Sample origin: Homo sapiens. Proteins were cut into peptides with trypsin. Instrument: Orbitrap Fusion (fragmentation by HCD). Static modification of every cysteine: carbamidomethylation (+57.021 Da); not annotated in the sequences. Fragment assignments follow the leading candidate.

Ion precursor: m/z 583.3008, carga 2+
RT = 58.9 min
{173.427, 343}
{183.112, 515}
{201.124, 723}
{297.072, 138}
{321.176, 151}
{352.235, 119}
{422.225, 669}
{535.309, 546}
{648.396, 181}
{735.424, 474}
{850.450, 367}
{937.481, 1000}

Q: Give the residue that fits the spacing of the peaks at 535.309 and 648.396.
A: Delta = 113.087; match: leucine or isoleucine (L/I) (residue mass 113.084).

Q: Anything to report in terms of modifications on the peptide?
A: None.

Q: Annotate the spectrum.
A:
| m/z | ion |
|---|---|
| 321.176 | y3+ +SSK |
| 422.225 | y4+ +T |
| 535.309 | y5+ +L |
| 648.396 | y6+ +L |
| 735.424 | y7+ +S |
| 850.450 | y8+ +D |
| 937.481 | y9+ +S |
| 201.124 | a2+ |

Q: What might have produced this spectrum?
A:
#1 EVSDSLLTSSK - very high, 99%

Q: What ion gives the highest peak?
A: At m/z 937.481 the ion is y9+, which denotes the last 9 residues (SDSLLTSSK), charge 1+.

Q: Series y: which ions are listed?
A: y3, y4, y5, y6, y7, y8 and y9.